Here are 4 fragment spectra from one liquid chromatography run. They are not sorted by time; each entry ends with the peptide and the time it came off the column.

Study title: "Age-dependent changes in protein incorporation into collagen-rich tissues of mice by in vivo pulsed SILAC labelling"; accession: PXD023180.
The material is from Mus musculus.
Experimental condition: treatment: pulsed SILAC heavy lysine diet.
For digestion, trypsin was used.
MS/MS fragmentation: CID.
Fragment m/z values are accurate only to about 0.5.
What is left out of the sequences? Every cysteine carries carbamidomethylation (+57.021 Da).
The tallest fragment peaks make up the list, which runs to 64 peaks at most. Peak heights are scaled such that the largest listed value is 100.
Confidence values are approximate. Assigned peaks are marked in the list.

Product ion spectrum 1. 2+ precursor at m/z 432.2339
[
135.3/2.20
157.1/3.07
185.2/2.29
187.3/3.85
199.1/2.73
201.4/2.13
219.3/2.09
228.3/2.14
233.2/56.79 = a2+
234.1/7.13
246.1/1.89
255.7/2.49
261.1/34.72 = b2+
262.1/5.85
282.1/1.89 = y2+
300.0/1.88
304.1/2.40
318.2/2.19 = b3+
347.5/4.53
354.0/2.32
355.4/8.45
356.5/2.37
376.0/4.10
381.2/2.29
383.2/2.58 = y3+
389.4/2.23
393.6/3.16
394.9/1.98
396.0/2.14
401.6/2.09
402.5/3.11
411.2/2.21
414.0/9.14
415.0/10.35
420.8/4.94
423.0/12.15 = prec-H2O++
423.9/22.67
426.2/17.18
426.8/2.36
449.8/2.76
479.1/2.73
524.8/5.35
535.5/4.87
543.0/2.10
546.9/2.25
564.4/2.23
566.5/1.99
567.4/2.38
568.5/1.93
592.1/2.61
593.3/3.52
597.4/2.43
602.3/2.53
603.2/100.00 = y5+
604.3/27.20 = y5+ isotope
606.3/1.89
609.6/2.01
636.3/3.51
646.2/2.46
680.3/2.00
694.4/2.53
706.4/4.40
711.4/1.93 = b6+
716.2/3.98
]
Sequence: FLGYTEK[Label:13C(6)] 0.99
Recorded at 35.8 min

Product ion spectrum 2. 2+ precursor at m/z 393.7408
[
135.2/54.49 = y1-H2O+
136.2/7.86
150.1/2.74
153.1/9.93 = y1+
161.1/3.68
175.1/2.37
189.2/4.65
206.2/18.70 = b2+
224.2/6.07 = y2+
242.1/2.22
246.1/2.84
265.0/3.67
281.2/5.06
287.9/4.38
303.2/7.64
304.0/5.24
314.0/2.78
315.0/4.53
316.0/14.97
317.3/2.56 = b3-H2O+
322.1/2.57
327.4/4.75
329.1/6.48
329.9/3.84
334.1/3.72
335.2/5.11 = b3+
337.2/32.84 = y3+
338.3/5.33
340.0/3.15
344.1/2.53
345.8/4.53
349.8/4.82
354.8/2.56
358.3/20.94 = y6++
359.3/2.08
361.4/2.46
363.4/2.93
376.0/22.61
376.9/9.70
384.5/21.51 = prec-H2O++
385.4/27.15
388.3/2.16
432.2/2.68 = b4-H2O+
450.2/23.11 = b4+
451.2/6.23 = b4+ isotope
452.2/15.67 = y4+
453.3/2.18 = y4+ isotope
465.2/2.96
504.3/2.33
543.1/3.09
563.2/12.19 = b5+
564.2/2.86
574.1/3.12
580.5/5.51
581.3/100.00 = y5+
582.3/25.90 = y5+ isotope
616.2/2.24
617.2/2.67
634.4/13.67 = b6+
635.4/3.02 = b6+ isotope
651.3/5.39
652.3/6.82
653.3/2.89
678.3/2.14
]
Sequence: AK[Label:13C(6)]EDLAK[Label:13C(6)] 0.99
Recorded at 18.4 min

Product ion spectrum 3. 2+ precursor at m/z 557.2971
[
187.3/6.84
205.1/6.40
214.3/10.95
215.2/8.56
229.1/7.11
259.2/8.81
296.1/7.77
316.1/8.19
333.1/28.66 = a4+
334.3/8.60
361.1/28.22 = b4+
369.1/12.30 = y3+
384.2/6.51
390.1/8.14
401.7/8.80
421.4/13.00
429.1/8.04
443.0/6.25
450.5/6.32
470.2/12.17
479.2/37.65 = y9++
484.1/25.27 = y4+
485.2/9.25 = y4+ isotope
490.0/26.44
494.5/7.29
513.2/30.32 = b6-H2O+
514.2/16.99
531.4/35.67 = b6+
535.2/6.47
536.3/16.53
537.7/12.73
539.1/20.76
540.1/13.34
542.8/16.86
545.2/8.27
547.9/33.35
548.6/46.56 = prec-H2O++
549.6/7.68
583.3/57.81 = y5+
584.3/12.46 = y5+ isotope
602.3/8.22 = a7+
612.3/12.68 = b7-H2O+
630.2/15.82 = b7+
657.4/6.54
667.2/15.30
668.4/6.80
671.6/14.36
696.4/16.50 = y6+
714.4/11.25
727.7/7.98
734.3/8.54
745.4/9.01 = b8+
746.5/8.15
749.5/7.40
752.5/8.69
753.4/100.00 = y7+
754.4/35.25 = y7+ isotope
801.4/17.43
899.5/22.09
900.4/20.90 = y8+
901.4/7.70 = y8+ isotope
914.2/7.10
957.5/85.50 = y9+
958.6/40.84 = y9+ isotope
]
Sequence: GVGFGLVDSEK[Label:13C(6)] 0.99
Recorded at 45.6 min

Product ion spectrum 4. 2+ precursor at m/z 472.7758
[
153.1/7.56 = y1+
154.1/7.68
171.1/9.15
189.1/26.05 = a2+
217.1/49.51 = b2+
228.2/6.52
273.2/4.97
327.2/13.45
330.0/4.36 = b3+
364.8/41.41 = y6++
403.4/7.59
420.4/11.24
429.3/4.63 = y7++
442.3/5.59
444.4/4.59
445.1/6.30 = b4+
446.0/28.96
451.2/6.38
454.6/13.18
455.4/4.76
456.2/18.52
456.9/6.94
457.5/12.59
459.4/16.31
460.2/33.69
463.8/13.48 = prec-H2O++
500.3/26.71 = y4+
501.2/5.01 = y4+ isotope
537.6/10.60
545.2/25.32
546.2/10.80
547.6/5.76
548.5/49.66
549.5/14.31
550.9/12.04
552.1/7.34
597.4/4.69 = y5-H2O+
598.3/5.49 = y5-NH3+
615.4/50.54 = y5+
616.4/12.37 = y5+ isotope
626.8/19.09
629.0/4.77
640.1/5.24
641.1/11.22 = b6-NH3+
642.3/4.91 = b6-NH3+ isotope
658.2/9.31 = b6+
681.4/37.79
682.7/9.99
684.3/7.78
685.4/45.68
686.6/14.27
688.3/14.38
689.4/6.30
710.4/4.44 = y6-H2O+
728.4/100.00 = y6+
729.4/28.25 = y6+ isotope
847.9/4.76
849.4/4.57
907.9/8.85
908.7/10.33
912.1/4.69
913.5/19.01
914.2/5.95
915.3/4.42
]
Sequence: SEIDNVK[Label:13C(6)]K[Label:13C(6)] 0.99
Recorded at 21.5 min